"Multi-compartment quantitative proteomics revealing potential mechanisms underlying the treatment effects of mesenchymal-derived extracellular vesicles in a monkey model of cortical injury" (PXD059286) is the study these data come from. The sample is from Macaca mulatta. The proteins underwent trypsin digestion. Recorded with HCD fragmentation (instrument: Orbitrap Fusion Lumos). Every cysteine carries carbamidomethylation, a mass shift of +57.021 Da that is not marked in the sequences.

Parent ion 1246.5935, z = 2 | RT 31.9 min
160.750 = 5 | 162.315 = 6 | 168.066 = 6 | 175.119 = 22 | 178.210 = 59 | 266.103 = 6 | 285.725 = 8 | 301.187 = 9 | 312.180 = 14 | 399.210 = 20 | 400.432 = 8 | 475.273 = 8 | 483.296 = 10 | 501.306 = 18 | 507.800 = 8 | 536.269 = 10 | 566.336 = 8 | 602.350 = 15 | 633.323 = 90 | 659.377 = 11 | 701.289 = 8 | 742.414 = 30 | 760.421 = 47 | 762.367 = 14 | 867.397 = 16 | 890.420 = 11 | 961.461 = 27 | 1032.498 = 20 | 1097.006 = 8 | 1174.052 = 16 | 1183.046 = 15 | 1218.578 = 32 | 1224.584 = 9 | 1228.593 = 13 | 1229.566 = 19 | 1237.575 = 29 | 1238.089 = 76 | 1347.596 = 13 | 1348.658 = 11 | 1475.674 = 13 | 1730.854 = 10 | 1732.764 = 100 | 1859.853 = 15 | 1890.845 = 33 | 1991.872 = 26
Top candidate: KATTVTGTPCQEWAAQEPHSHR
Estimated confidence: almost certain, 99%
Share of listed intensity explained: 76%
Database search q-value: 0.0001
Source protein: Plasminogen (PLG, P12545)
Protein positions: 493-514
Observed mass: 2491.172 Da
Fragment annotation: 175.119 y1, 301.187 b3, 312.180 y2, 399.210 y3, 483.296 b5-H2O, 501.306 b5, 536.269 y4, 602.350 b6, 633.323 y5, 659.377 b7, 742.414 b8-H2O, 760.421 b8, 762.367 y6, 890.420 y7, 961.461 y8, 1032.498 y9, 1174.052 y21-NH3++, 1218.578 y10, 1237.575 prec-H2O++, 1238.089 prec-NH3++, 1347.596 y11, 1475.674 y12, 1732.764 y14, 1859.853 b17, 1890.845 y16, 1991.872 y17